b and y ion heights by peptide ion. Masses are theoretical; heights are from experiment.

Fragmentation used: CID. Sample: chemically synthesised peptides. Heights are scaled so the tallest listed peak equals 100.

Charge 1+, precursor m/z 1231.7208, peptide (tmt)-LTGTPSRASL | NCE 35
343.254=2 "b1"; 444.302=16 "b2"; 446.272=3 "y4"; 501.323=23 "b3"; 602.371=100 "b4";
630.357=37 "y6"; 699.424=1 "b5"; 731.405=9 "y7"; 786.456=16 "b6"; 788.426=20 "y8";
889.474=18 "y9"; 942.557=79 "b7"; 1013.594=27 "b8"; 1100.626=77 "b9"

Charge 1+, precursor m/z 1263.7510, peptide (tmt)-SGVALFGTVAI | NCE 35
460.277=3 "y5"; 473.292=4 "b3"; 544.329=8 "b4"; 607.345=2 "y6"; 657.413=13 "b5";
804.482=100 "b6"; 861.503=7 "b7"; 962.551=19 "b8"; 1061.619=29 "b9"; 1132.656=37 "b10"

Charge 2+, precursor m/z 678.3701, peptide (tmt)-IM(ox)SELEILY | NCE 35
295.165=27 "y2"; 650.376=7 "y5"; 948.491=67 "b6"; 1061.575=100 "b7"

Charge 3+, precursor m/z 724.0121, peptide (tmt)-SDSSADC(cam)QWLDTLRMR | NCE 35
231.634=2 "y3++"; 288.176=2 "y4++"; 306.159=6 "y2"; 317.202=6 "b1"; 432.229=22 "b2";
452.755=4 "y7++"; 462.261=4 "y3"; 519.261=7 "b3"; 545.795=6 "y8++"; 575.345=6 "y4";
606.293=13 "b4"; 609.824=4 "y9++"; 676.392=24 "y5"; 677.330=26 "b5"; 747.353=7 "y11++";
782.872=4 "y12++"; 791.419=15 "y6"; 792.357=100 "b6"; 826.388=9 "y13++"; 869.904=26 "y14++";
904.503=7 "y7"; 927.417=9 "y15++"; 932.938=11 "b14++"; 952.388=7 "b7"; 998.459=28 "b15++";
1080.447=22 "b8"; 1090.583=4 "y8"; 1218.641=4 "y9"; 1266.526=4 "b9"; 1379.610=2 "b10";
1494.637=20 "b11"

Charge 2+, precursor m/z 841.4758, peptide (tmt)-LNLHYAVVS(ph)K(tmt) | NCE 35
343.254=25 "b1"; 376.276=100 "y1"; 406.728=1 "y5++"; 435.755=2 "b5++"; 457.297=27 "b2";
471.274=26 "b6++"; 488.259=1 "y6++"; 520.808=4 "b7++"; 543.274=24 "y2"; 556.789=7 "y7++";
570.381=48 "b3"; 613.331=13 "y8++"; 642.343=14 "y3"; 653.842=40 "b9++"; 670.352=14 "y9++";
707.440=69 "b4"; 741.411=46 "y4"; 812.448=67 "y5"; 870.503=58 "b5"; 941.541=32 "b6";
975.511=22 "y6"; 1040.609=54 "b7"; 1112.570=19 "y7"; 1139.677=56 "b8"; 1225.654=9 "y8";
1306.676=10 "b9"; 1339.697=12 "y9"

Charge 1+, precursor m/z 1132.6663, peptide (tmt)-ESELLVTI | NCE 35
359.213=4 "b1"; 446.245=7 "b2"; 575.287=29 "b3"; 688.371=54 "b4"; 774.461=11 "y7";
801.456=100 "b5"; 900.524=93 "b6"; 1001.572=21 "b7"

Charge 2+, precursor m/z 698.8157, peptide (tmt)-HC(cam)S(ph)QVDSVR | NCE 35
274.187=8 "y2"; 288.161=1 "y5++"; 352.190=2 "y6++"; 361.219=100 "y3"; 367.229=17 "b1";
411.662=9 "b4++"; 435.689=3 "y7++"; 461.196=5 "b5++"; 476.246=24 "y4"; 515.705=5 "y8++";
518.710=2 "b6++"; 527.260=17 "b2"; 562.226=8 "b7++"; 575.315=16 "y5"; 611.760=9 "b8++";
703.373=3 "y6"; 822.317=2 "b4"; 870.372=9 "y7"; 921.385=19 "b5"; 1030.402=6 "y8";
1036.412=60 "b6"; 1123.444=11 "b7"; 1222.512=6 "b8"

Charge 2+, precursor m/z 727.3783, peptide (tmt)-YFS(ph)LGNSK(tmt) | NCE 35
376.276=81 "y1"; 393.234=33 "b1"; 463.308=21 "y2"; 531.265=2 "y7++"; 540.302=51 "b2";
577.351=14 "y3"; 634.372=80 "y4"; 707.300=4 "b3"; 747.456=100 "y5"; 820.384=2 "b4";
877.406=9 "b5"; 914.455=15 "y6"; 991.449=15 "b6"; 1061.523=10 "y7"; 1078.481=4 "b7"

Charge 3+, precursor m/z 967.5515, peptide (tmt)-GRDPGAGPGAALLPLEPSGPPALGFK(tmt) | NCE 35
376.276=19 "y1"; 443.293=3 "b2"; 479.800=12 "y7++"; 497.767=5 "b9++"; 508.311=3 "y8++";
523.344=8 "y2"; 533.286=7 "b10++"; 558.320=34 "b3"; 568.804=29 "b11++"; 580.366=20 "y3";
600.353=31 "y10++"; 625.346=44 "b12++"; 655.372=3 "b4"; 664.874=5 "y11++"; 681.888=100 "b13++";
693.450=10 "y4"; 712.394=3 "b5"; 721.416=3 "y12++"; 730.415=10 "b14++"; 764.487=5 "y5";
769.943=27 "y13++"; 783.431=8 "b6"; 786.957=19 "b15++"; 826.485=12 "y14++"; 840.453=7 "b7";
851.478=83 "b16++"; 861.540=14 "y6"; 883.027=7 "y15++"; 900.004=20 "b17++"; 918.545=17 "y16++";
937.505=20 "b8"; 943.520=27 "b18++"; 954.064=29 "y17++"; 972.031=5 "b19++"; 994.527=5 "b9";
1015.614=19 "y8"; 1020.557=17 "b20++"; 1031.101=8 "y19++"; 1059.612=10 "y20++"; 1065.564=8 "b10";
1069.084=42 "b21++"; 1095.130=3 "y21++"; 1102.646=32 "y9"; 1104.602=8 "b22++"; 1123.641=5 "y22++";
1136.601=7 "b11"; 1161.144=8 "b23++"; 1172.167=32 "y23++"; 1189.655=5 "b24++"; 1199.699=90 "y10";
1229.681=3 "y24++"; 1249.685=14 "b12"; 1263.189=14 "b25++"; 1307.731=5 "y25++"; 1328.741=15 "y11";
1362.769=53 "b13"; 1441.825=3 "y12"; 1538.878=59 "y13"; 1572.906=3 "b15"; 1651.962=5 "y14";
1701.948=15 "b16"; 1765.046=3 "y15"; 1943.055=3 "b19"